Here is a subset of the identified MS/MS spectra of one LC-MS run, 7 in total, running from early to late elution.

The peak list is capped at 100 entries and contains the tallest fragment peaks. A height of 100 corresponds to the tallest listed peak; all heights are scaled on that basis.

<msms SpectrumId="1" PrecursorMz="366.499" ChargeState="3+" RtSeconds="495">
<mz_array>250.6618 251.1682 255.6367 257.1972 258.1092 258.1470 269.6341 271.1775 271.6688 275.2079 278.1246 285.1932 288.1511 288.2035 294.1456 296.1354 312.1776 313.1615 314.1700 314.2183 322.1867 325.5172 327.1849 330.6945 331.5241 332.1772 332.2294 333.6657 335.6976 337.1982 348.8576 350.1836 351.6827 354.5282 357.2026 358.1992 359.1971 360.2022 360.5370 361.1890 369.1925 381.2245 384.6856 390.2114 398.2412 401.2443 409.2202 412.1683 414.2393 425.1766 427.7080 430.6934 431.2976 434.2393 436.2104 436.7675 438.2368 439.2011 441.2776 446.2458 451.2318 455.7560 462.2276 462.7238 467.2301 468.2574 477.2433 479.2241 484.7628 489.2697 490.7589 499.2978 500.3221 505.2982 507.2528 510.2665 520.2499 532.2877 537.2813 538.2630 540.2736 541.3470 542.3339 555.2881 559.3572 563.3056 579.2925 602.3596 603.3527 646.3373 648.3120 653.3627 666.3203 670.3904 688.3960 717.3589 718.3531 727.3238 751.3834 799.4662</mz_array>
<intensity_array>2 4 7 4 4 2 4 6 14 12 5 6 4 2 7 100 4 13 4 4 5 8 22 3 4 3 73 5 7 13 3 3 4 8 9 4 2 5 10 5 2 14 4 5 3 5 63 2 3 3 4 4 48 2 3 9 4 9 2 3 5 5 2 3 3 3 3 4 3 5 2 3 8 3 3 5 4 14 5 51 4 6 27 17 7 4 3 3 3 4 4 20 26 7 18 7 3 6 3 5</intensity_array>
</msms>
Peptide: GYC[Carbamidomethyl]AAHYQK (0.90)
Matched intensity: 4%
Annotated peaks:
258.1470 → y2-NH3
288.1511 → y4 2+
412.1683 → b7 2+
430.6934 → y7-NH3 2+
438.2368 → y3
439.2011 → y7 2+
646.3373 → y5
717.3589 → y6

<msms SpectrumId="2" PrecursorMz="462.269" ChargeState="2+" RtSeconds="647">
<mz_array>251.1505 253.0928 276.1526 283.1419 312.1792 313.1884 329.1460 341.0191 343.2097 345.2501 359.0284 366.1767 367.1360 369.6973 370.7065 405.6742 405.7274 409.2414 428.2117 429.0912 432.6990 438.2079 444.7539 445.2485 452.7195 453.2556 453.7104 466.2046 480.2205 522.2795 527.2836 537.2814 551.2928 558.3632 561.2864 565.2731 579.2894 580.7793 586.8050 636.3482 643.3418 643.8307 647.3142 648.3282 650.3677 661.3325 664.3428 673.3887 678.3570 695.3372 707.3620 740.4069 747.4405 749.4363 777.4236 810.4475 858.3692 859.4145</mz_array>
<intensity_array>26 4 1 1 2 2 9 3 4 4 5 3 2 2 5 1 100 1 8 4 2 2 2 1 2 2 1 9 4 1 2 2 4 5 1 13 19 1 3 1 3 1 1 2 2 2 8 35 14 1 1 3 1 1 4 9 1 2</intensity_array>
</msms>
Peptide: IHDNVVVK (0.99)
Matched intensity: 74%
Annotated peaks:
251.1505 → b2
253.0928 → internal HD
313.1884 → internal NVV
329.1460 → internal DNV
345.2501 → y3
366.1767 → b3
367.1360 → internal HDN
405.7274 → y7 2+
428.2117 → internal DNVV
466.2046 → internal HDNV
480.2205 → b4
551.2928 → a5
558.3632 → y5
579.2894 → b5
661.3325 → b6-NH3
673.3887 → y6
678.3570 → b6
749.4363 → a7
777.4236 → b7
810.4475 → y7

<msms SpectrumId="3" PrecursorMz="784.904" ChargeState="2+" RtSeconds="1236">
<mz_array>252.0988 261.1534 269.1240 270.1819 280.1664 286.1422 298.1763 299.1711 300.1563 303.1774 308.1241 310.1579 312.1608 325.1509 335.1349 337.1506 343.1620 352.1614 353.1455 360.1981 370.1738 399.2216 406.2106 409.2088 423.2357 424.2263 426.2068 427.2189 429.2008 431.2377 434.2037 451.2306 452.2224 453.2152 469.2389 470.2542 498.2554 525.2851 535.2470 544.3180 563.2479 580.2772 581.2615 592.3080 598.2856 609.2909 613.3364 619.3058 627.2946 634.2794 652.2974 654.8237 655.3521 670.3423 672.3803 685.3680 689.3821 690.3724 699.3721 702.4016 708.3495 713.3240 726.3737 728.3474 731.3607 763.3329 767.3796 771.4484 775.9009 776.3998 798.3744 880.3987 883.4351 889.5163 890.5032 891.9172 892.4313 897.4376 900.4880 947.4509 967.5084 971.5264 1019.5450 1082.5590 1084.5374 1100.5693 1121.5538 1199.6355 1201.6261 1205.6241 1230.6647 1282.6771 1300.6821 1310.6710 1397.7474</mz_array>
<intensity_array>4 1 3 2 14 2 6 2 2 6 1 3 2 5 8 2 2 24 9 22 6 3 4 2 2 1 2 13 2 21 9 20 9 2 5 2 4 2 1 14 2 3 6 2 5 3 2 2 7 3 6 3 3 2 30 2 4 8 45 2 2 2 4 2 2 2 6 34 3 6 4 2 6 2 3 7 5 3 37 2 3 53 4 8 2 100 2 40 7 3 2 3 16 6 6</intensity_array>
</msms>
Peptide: GNPTVEAEVQLAGGAR (0.98)
Matched intensity: 79%
Annotated peaks:
252.0988 → b3-NH3
269.1240 → b3
280.1664 → internal PTV-H2O
298.1763 → internal PTV
299.1711 → internal LAGG
300.1563 → internal VEA
303.1774 → y3
352.1614 → b4-H2O
353.1455 → b4-NH3
360.1981 → y4
370.1738 → b4
427.2189 → internal PTVE
429.2008 → internal VEAE
431.2377 → y5
451.2306 → b5-H2O
469.2389 → b5
498.2554 → internal PTVEA
544.3180 → y6
580.2772 → b6-H2O
581.2615 → b6-NH3
598.2856 → b6
627.2946 → internal PTVEAE
652.2974 → b7-NH3
655.3521 → y7-NH3
672.3803 → y7
690.3724 → y14-H2O 2+
699.3721 → y14 2+
771.4484 → y8
775.9009 → precursor-H2O 2+
776.3998 → precursor-NH3 2+
798.3744 → b8
880.3987 → b9-NH3
897.4376 → b9
900.4880 → y9
971.5264 → y10
1082.5590 → y11-H2O
1100.5693 → y11
1121.5538 → b11-NH3
1199.6355 → y12
1282.6771 → y13-H2O
1300.6821 → y13
1397.7474 → y14

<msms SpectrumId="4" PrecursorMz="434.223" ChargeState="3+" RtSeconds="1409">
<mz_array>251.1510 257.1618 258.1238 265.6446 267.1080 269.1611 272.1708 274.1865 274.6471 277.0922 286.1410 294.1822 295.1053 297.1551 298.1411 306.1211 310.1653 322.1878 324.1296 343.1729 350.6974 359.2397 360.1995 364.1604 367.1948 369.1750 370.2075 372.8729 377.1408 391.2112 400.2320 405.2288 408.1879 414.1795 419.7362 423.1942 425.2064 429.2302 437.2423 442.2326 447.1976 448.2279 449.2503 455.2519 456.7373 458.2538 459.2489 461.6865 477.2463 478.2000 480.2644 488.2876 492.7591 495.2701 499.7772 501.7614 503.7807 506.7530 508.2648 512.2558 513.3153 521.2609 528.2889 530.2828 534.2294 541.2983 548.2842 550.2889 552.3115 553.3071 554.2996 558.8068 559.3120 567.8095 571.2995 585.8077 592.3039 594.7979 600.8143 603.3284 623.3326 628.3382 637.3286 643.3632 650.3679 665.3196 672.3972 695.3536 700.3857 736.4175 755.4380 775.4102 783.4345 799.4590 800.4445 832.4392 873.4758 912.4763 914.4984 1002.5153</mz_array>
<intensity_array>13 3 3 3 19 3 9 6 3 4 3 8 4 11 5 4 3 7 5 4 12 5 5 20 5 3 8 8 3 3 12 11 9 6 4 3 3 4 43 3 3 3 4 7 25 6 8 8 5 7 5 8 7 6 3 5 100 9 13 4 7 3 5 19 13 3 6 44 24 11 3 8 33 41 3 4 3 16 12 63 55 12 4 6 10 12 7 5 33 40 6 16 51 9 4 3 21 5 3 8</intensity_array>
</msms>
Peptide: DGITDVGLAHFR (0.90)
Matched intensity: 11%
Annotated peaks:
265.6446 → y4 2+
286.1410 → b3
322.1878 → y2
350.6974 → y6 2+
369.1750 → b4-H2O
400.2320 → y7 2+
459.2489 → y3
508.2648 → y9 2+
530.2828 → y4
643.3632 → y5
700.3857 → y6
799.4590 → y7
914.4984 → y8

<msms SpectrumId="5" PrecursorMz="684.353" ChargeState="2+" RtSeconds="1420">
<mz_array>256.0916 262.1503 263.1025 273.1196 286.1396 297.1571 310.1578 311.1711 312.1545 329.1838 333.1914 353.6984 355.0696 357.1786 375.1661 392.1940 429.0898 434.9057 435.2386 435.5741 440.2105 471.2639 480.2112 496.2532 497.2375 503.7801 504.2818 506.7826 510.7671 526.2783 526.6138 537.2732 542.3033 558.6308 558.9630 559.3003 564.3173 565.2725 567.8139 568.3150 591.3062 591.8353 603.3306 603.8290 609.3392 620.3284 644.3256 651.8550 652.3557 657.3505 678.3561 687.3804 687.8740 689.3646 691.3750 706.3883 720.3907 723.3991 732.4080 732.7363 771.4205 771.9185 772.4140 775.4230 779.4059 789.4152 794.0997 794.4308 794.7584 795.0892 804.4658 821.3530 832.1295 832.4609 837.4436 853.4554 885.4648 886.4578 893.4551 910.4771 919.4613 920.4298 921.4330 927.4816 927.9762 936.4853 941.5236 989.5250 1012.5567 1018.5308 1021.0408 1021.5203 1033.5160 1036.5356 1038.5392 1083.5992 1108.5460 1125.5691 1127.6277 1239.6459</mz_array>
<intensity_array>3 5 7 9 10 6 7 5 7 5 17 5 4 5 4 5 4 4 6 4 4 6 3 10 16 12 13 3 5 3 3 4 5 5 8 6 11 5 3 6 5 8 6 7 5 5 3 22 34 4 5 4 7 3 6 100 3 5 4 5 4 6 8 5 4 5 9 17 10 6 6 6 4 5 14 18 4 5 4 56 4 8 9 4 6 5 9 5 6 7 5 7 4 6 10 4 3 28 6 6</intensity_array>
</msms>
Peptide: ELSQGFPLYASR (0.99)
Matched intensity: 39%
Annotated peaks:
262.1503 → y2
273.1196 → internal SQG
311.1711 → internal LSQ-H2O
312.1545 → b3-H2O
329.1838 → internal LSQ
333.1914 → y3
353.6984 → y6 2+
440.2105 → b4-H2O
496.2532 → y4
497.2375 → b5-H2O
510.7671 → y9-H2O 2+
609.3392 → y5
689.3646 → y6-NH3
706.3883 → y6
853.4554 → y7
893.4551 → y8-NH3
910.4771 → y8
1021.5203 → y9-NH3
1038.5392 → y9
1108.5460 → y10-NH3
1125.5691 → y10
Likely co-fragmented peptide: ADVAAHITGTVWK, charge 2, m/z 684.86; its peaks: b3 286.1396, b4 357.1786, b6 565.2725, b7 678.3561, y6 691.3750, b8 779.4059, y7 804.4658, y8 941.5236, y9 1012.5567, y10 1083.5992

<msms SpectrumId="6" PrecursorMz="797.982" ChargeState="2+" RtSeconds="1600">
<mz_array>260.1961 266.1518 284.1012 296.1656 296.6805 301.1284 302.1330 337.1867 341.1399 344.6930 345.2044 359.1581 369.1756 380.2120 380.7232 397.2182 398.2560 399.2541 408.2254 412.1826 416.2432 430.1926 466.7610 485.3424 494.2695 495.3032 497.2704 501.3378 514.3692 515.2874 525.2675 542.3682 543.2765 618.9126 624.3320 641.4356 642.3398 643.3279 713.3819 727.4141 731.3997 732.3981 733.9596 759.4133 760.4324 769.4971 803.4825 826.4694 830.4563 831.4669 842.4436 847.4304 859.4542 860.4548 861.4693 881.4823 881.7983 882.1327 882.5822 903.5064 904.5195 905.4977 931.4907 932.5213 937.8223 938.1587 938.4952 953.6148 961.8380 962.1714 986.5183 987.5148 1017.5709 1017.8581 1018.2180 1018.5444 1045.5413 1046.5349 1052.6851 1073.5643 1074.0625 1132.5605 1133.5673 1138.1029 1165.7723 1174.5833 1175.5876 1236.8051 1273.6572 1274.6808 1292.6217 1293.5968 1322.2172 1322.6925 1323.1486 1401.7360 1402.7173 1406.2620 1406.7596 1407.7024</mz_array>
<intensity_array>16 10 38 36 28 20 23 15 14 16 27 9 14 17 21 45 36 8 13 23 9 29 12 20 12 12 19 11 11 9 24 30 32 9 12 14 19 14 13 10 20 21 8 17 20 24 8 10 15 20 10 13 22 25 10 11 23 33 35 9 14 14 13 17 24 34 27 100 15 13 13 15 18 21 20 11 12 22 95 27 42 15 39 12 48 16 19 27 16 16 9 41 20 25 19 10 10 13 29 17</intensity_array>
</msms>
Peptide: GATEALVALQVGPLKK (0.99)
Matched intensity: 30%
Annotated peaks:
302.1330 → internal ATE
341.1399 → b4-H2O
359.1581 → b4
412.1826 → b5-H2O
430.1926 → b5
485.3424 → y4
515.2874 → a6
525.2675 → b6-H2O
542.3682 → y5
543.2765 → b6
618.9126 → y12 2+
624.3320 → b7-H2O
641.4356 → y6
642.3398 → b7
713.3819 → b8
733.9596 → y14 2+
769.4971 → y7
826.4694 → b9
882.5822 → y8
953.6148 → y9
1052.6851 → y10
1165.7723 → y11
1236.8051 → y12
Likely co-fragmented peptide: WNC[Carbamidomethyl]SWQDDLQLK, charge 2, m/z 796.86; its peaks: y2 260.1961, b2 301.1284, y4 501.3378, y6 731.3997, y7 859.4542, y9 1132.5605

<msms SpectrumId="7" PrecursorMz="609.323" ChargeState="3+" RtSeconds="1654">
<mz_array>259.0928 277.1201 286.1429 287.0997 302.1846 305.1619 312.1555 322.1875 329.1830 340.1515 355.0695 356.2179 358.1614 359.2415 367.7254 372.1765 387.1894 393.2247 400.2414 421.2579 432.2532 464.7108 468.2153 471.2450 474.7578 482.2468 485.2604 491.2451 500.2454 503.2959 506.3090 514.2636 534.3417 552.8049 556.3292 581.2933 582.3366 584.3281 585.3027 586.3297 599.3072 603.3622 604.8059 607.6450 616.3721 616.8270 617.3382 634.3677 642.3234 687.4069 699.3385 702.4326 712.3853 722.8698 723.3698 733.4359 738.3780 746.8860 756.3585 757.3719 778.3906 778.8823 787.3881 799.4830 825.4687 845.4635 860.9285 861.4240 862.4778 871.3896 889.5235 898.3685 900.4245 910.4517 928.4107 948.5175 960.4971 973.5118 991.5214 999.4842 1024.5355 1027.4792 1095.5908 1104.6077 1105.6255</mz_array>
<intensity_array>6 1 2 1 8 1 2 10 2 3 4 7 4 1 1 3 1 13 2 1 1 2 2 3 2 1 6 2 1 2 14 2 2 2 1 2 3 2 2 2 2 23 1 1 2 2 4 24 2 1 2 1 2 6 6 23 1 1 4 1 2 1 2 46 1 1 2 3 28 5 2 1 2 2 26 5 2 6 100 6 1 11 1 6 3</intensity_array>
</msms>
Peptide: SLIYTSGIEELNVLM[Oxidation]K (0.90)
Matched intensity: 36%
Annotated peaks:
387.1894 → internal SGIE
506.3090 → y4
552.8049 → y9 2+
733.4359 → y6
862.4778 → y7
973.5118 → y8-H2O
991.5214 → y8
1104.6077 → y9

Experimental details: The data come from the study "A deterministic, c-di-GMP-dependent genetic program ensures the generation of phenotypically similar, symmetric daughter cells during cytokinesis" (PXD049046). Species sampled: Myxococcus xanthus. The peptides result from digestion with trypsin. Instrument: Orbitrap Exploris 480 (fragmentation by HCD).